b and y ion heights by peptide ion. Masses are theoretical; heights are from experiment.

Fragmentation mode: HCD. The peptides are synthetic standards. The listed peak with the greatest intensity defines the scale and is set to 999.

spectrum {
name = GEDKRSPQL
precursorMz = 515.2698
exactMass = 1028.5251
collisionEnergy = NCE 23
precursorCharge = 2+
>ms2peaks
132.102: I = 30 = y1
187.071: I = 150 = b2
302.098: I = 40 = b3
357.213: I = 140 = y3
364.724: I = 889 = y6 2+
422.238: I = 999 = y7 2+
444.245: I = 80 = y4
449.723: I = 659 = b8 2+
486.759: I = 120 = y8 2+
586.294: I = 120 = b5
600.346: I = 170 = y5
673.326: I = 100 = b6
728.441: I = 80 = y6
770.379: I = 40 = b7
843.468: I = 160 = y7
}

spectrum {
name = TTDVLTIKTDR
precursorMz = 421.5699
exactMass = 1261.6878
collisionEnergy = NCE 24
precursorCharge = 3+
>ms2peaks
203.103: I = 120 = b2
260.148: I = 20 = y4 2+
316.690: I = 10 = y5 2+
318.130: I = 10 = b3
367.214: I = 80 = y6 2+
391.194: I = 70 = y3
423.756: I = 210 = y7 2+
473.290: I = 200 = y8 2+
519.289: I = 130 = y4
530.803: I = 999 = y9 2+
581.327: I = 509 = y10 2+
632.373: I = 90 = y5
733.420: I = 170 = y6
846.504: I = 80 = y7
}

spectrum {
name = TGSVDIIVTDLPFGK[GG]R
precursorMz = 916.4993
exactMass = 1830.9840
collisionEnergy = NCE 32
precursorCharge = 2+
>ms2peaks
159.076: I = 30 = b2
175.119: I = 80 = y1
246.108: I = 120 = b3
460.204: I = 400 = b5
474.278: I = 50 = y3
573.288: I = 260 = b6
621.347: I = 30 = y4
686.372: I = 110 = b7
718.399: I = 569 = y5
785.440: I = 40 = b8
831.484: I = 719 = y6
946.510: I = 380 = y7
1001.515: I = 40 = b10
1047.558: I = 789 = y8
1146.627: I = 999 = y9
1259.711: I = 809 = y10
1372.795: I = 150 = y11
1487.822: I = 210 = y12
}

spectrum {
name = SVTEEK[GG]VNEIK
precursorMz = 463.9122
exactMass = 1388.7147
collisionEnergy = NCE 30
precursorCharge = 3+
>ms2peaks
147.113: I = 819 = y1
187.108: I = 819 = b2
260.197: I = 689 = y2
288.155: I = 70 = b3
389.239: I = 140 = y3
422.748: I = 60 = y6 2+
487.269: I = 110 = y7 2+
503.282: I = 919 = y4
551.791: I = 90 = y8 2+
602.351: I = 999 = y5
844.489: I = 440 = y6
973.531: I = 749 = y7
1102.574: I = 120 = y8
}

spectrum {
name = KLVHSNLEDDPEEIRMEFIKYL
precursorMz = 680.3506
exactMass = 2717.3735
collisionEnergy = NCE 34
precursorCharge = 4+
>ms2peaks
132.102: I = 192 = y1
239.660: I = 77 = b4 2+
242.186: I = 269 = b2
283.176: I = 77 = b5 2+
295.165: I = 999 = y2
340.198: I = 461 = b6 2+
341.255: I = 154 = b3
396.740: I = 269 = b7 2+
423.260: I = 384 = y3
461.261: I = 192 = b8 2+
478.314: I = 307 = b4
518.775: I = 115 = b9 2+
523.278: I = 269 = y12 3+
565.346: I = 77 = b5
576.288: I = 231 = b10 2+
606.844: I = 38 = y9 2+
624.815: I = 38 = b11 2+
671.365: I = 77 = y10 2+
679.389: I = 192 = b6
735.887: I = 77 = y11 2+
784.413: I = 269 = y12 2+
792.473: I = 115 = b7
899.440: I = 115 = y14 2+
921.515: I = 77 = b8
1018.491: I = 154 = b17 2+
1036.542: I = 77 = b9
1092.026: I = 154 = b18 2+
1148.568: I = 77 = b19 2+
1151.569: I = 115 = b10
}

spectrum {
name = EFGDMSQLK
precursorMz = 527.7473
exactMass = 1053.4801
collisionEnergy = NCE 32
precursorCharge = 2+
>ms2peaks
147.113: I = 380 = y1
260.197: I = 500 = y2
277.118: I = 70 = b2
463.226: I = 30 = y8 2+
721.355: I = 190 = y6
778.376: I = 999 = y7
925.445: I = 60 = y8
}

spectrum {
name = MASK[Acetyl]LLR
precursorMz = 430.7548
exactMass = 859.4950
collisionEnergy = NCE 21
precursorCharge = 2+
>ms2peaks
175.119: I = 90 = y1
203.085: I = 380 = b2
288.203: I = 110 = y2
290.117: I = 30 = b3
329.716: I = 210 = y5 2+
365.235: I = 120 = y6 2+
401.287: I = 140 = y3
460.222: I = 20 = b4
571.393: I = 110 = y4
573.307: I = 30 = b5
658.425: I = 999 = y5
686.391: I = 20 = b6
729.462: I = 559 = y6
}

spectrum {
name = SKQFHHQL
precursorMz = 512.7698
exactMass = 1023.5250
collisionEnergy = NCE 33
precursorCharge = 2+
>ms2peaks
132.102: I = 70 = y1
216.134: I = 809 = b2
260.160: I = 180 = y2
344.193: I = 320 = b3
383.193: I = 190 = b6 2+
397.219: I = 999 = y3
405.206: I = 40 = y6 2+
447.222: I = 470 = b7 2+
469.254: I = 230 = y7 2+
491.261: I = 80 = b4
534.278: I = 500 = y4
628.320: I = 350 = b5
681.347: I = 410 = y5
765.379: I = 440 = b6
809.405: I = 619 = y6
}

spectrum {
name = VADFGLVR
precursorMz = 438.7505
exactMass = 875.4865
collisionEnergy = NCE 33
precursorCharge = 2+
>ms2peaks
171.113: I = 390 = b2
175.119: I = 200 = y1
274.187: I = 50 = y2
286.140: I = 180 = b3
296.184: I = 20 = y5 2+
387.271: I = 40 = y3
433.208: I = 50 = b4
444.293: I = 400 = y4
591.361: I = 759 = y5
706.388: I = 999 = y6
777.425: I = 639 = y7
}

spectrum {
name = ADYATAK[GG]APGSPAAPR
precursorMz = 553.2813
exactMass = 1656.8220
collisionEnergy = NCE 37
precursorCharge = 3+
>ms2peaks
172.108: I = 10 = y3 2+
175.119: I = 30 = y1
187.071: I = 70 = b2
256.153: I = 170 = y5 2+
272.172: I = 90 = y2
343.209: I = 80 = y3
350.135: I = 130 = b3
376.706: I = 70 = y8 2+
414.246: I = 190 = y4
421.172: I = 30 = b4
511.299: I = 490 = y5
522.219: I = 20 = b5
598.331: I = 100 = y6
655.352: I = 230 = y7
736.386: I = 10 = y14 2+
752.405: I = 999 = y8
823.442: I = 340 = y9
1065.580: I = 40 = y10
1136.617: I = 10 = y11
}

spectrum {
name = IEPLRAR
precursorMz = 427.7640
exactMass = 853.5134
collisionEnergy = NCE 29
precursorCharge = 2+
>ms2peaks
175.119: I = 74 = y1
243.134: I = 138 = b2
246.156: I = 21 = y2
306.701: I = 999 = y5 2+
371.222: I = 149 = y6 2+
515.341: I = 11 = y4
609.372: I = 21 = b5
612.394: I = 298 = y5
680.409: I = 21 = b6
741.437: I = 32 = y6
}

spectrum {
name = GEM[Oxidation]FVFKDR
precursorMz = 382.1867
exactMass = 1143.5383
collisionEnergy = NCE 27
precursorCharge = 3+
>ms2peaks
175.119: I = 270 = y1
187.071: I = 360 = b2
209.624: I = 50 = y3 2+
283.158: I = 320 = y4 2+
290.146: I = 270 = y2
332.692: I = 270 = y5 2+
334.107: I = 90 = b3
406.227: I = 619 = y6 2+
418.241: I = 460 = y3
479.744: I = 939 = y7 2+
481.175: I = 30 = b4
544.266: I = 30 = y8 2+
565.309: I = 999 = y4
664.378: I = 420 = y5
811.446: I = 120 = y6
}